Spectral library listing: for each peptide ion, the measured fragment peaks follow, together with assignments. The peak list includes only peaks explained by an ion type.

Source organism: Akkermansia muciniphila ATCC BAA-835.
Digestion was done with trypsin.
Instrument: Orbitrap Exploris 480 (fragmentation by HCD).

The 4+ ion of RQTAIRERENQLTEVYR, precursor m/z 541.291
[101.071,7] immonium Q,
[102.055,6] immonium E,
[136.075,22] immonium Y,
[158.092,9] y(1)-NH3,
[175.119,37] y(1),
[321.157,9] y(2)-NH3,
[338.178,7] y(2),
[363.719,6] b(6)++,
[380.877,7] b(9)+++,
[418.895,12] b(10)+++,
[437.251,24] y(3),
[457.252,9] b(4),
[461.580,15] b(11)+++,
[499.275,8] b(12)+++,
[536.791,23] parent-H2O++++,
[537.035,100] parent-NH3++++,
[537.284,100] parent-NH3++++ M+1,
[548.279,6] y(4)-H2O,
[562.299,9] b(9)-NH3++,
[566.294,34] y(4),
[575.970,56] b(14)+++,
[608.992,41] b(15)+++,
[619.324,31] b(10)-NH3++,
[627.836,19] b(10)++,
[663.348,27] b(16)+++,
[667.340,66] y(5),
[669.350,39] y(16)+++,
[683.352,47] b(11)-NH3++,
[718.857,6] y(11)++,
[739.900,9] b(12)-NH3++,
[780.425,17] y(6),
[863.450,8] b(14)++
Chance of being right: 99%

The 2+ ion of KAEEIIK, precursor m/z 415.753
[101.107,6] a(1),
[129.102,100] y(1)-H2O,
[130.086,19] y(1)-NH3,
[147.113,33] y(1),
[242.186,6] y(2)-H2O,
[260.197,9] y(2),
[407.237,38] parent-NH3++,
[554.274,7] b(5)-NH3,
[571.307,13] b(5),
[631.369,10] y(5),
[684.384,10] b(6),
[702.408,44] y(6)
Chance of being right: 98%